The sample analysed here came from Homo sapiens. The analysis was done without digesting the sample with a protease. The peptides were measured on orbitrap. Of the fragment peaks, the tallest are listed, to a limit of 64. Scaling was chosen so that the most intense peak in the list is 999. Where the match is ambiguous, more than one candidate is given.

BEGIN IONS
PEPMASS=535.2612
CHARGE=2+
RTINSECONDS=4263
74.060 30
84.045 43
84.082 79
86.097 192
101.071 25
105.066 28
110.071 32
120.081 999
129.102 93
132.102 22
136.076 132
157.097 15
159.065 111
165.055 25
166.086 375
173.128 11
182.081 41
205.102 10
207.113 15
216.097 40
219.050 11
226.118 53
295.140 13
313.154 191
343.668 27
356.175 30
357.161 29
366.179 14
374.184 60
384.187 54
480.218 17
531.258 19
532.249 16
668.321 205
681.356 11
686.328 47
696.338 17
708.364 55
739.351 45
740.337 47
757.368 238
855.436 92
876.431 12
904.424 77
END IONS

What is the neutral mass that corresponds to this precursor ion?
The neutral mass is 1068.508 Da, from (m/z − 1.00728) × 2.

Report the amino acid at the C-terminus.
Phenylalanine (F).

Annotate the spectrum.
| m/z | ion |
|---|---|
| 166.086 | y(1) |
| 313.154 | y(2) |
| 384.187 | y(3) |
| 696.338 | y(6) |
| 374.184 | b(3) |
| 686.328 | b(6) |
| 343.668 | b(6)(2+) |
| 757.368 | b(7) |
| 904.424 | b(8) |
| 366.179 | y(3)-H2O |
| 356.175 | b(3)-H2O |
| 357.161 | b(3)-NH3 |
| 668.321 | b(6)-H2O |
| 739.351 | b(7)-H2O |
| 740.337 | b(7)-NH3 |
| 216.097 | internal-QS |
| 226.118 | internal-PQ |
| 531.258 | internal-PQSAF |
| 84.045 | imm(Q-NH3) |
| 84.082 | imm(K-NH3) |
| 101.071 | imm(Q) |
| 120.081 | imm(F) |

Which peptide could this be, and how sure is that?
KMNPQSAFF (0.99)

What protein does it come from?
Sterol carrier protein 2 (SCP2, P22307), residues 511 to 519.

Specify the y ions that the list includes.
y1, y2, y3 and y6.

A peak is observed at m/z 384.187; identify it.
m/z 384.187 corresponds to y(3), i.e. the last 3 residues (AFF), charge 1+.

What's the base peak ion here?
That's imm(F) at m/z 120.081, in other words the immonium ion of phenylalanine.